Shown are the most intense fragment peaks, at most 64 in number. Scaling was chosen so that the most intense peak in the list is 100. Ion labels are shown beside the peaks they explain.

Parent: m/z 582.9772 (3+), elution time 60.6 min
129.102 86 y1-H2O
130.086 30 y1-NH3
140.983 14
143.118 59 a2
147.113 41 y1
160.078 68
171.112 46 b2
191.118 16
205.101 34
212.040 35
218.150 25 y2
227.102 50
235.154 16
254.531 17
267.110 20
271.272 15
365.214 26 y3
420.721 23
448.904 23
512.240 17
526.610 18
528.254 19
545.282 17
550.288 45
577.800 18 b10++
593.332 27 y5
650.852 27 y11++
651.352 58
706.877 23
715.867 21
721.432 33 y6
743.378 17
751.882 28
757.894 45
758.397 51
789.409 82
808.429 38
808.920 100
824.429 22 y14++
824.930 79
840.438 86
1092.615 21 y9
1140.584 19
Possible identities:
1) VAFEHANEKKIDFAK - high
Mods: none
Formula: C80H123N21O23
Mass error: -0.2 ppm
Bonds covered: 9 of 14
Precursor neutral mass: 1745.910 Da

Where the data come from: The study's record names Leishmania tarentolae and Trypanosoma cruzi cruzi. Digestion: trypsin. The instrument used was Q Exactive.